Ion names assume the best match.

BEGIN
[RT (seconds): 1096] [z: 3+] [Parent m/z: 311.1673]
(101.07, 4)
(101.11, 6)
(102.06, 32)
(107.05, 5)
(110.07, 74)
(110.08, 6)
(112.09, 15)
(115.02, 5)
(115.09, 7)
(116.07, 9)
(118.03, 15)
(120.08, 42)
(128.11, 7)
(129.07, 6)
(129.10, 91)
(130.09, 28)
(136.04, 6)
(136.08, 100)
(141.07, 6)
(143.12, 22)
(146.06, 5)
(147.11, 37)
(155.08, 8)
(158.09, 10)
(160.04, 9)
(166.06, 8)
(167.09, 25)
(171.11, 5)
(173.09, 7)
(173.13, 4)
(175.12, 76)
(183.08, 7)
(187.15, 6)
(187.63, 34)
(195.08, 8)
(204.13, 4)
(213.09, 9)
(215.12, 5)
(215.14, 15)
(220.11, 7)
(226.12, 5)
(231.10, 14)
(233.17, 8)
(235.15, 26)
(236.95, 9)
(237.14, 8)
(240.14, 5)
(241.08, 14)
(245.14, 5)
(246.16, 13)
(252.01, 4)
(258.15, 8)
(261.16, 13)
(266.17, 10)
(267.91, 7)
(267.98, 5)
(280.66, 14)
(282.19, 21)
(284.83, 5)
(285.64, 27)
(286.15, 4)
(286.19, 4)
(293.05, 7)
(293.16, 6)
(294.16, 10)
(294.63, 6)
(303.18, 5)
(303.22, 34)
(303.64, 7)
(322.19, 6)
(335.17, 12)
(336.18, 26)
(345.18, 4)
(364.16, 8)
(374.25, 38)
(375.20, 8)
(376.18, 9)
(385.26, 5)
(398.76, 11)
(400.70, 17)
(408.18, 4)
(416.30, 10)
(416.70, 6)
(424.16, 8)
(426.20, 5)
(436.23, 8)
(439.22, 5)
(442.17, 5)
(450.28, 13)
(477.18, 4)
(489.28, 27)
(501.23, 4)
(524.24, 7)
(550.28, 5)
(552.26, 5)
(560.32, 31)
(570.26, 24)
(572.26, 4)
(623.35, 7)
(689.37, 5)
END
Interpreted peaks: 175.12 -> y1 | 374.25 -> y3 | 187.63 -> y3²⁺ | 303.22 -> y2 | 102.06 -> imm(E) | 560.32 -> y5 | 489.28 -> y4 | 336.18 -> y6-H2O²⁺ | 400.70 -> y7-H2O²⁺ | 215.14 -> a2 | 112.09 -> imm(R-NH3) | 280.66 -> y5²⁺ | 158.09 -> y1-NH3 | 101.11 -> imm(K) | 689.37 -> y6 | 245.14 -> y4²⁺ | 345.18 -> y6²⁺ | 286.19 -> y2-NH3
What it could be:
#1 LEEADAKR 99%
Elemental formula: C38H66N12O15
Calculated mass: 930.4771 Da
Error: +3.2 ppm
Share of listed intensity explained: 28%
Measured neutral mass: 930.480 Da
Order taken from the database: L1-E2

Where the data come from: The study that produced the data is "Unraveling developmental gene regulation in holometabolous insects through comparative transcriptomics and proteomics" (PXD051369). This one is from Bombyx mori. Experimental condition: material: whole animal; time: pupa, day 3 post-pupation; stage: pupa. Proteolytic enzyme: trypsin. Instrument: Orbitrap Exploris 480; fragmentation: HCD.